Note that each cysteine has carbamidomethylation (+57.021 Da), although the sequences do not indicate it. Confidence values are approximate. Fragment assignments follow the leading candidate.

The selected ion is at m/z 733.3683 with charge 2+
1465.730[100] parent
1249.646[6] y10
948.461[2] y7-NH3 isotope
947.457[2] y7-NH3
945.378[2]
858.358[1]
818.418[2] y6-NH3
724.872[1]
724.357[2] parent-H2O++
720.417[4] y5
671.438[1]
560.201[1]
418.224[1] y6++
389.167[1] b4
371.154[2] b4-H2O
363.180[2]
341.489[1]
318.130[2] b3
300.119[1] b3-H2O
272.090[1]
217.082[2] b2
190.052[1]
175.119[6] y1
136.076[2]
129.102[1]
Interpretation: SETALEDEFIRR
Chance of being right: 99%
Mods: none
Molecular formula: C62H100N18O23
Calculated monoisotopic mass: 1464.7209 Da
Matched intensity: 90%
Cleavages seen: 6 of 11
Protein match: 28S ribosomal protein S24, mitochondrial (LOC113496427, A0A7E5VT41)
Location: 86-97
Protein's organism: Trichoplusia ni
Order not shown by the fragments: S1-E2, L5-E6, E8-R11

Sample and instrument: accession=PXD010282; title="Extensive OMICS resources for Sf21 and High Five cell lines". The study covers Spodoptera frugiperda and Trichoplusia ni. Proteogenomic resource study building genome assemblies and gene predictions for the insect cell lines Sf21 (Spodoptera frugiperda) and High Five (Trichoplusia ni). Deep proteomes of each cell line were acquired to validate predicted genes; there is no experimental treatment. Experimental condition: strain: High Five; material: cells; extract: tryptic peptides, high pH reversed-phase prefractionated; method: MaxQuant Andromeda peak list, HCD FTMS. Proteolysis: trypsin. The software merged each recognised isotope cluster into one peak at charge 1.